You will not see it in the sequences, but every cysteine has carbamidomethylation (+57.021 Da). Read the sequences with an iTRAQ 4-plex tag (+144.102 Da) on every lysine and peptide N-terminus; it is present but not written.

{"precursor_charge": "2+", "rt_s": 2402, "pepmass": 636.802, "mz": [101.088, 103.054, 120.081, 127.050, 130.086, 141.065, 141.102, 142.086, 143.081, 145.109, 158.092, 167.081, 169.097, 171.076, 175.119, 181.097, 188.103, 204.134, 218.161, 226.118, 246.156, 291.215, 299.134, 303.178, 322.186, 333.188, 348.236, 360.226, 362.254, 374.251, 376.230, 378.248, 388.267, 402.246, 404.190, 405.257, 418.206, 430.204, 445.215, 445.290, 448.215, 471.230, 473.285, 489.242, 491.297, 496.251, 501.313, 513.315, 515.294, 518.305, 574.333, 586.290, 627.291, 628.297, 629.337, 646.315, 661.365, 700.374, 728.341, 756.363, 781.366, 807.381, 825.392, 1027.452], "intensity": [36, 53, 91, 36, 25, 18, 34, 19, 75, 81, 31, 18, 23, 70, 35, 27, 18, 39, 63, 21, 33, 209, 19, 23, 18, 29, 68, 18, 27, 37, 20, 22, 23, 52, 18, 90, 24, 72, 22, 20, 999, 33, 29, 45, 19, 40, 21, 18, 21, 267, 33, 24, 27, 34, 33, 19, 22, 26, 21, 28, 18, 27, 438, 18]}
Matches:
1) TSDPTMSSFR | 0.99
PTMs: only the fixed ones
Molecular formula: C50[13C]3H85N14[15N]O19S
Calculated mass: 1271.5938 Da
Explained intensity: 53%
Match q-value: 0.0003
Measured neutral mass: 1271.589 Da
Fragment ions:
- 448.22: b3
- 825.39: y7
- 120.08: F immonium
- 145.11: intact tag
- 430.20: b3-H2O
- 218.16: a1
- 496.25: y4
- 175.12: y1
- 246.16: b1
- 158.09: y1-NH3
- 333.19: b2
- 627.29: y5
- 807.38: y7-H2O
- 728.34: y6
- 646.32: b5
- 404.19: y7-H2O++
- 322.19: y2
- 1027.45: y9

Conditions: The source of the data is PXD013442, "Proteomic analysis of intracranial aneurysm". Origin (species): Homo sapiens. Recorded for this sample: material: brain vessel tissue; groups in itraq mix: control and three intracranial aneurysm subgroups (pooled). Enzyme used for proteolysis: trypsin. Instrument and fragmentation method: LTQ Orbitrap, HCD.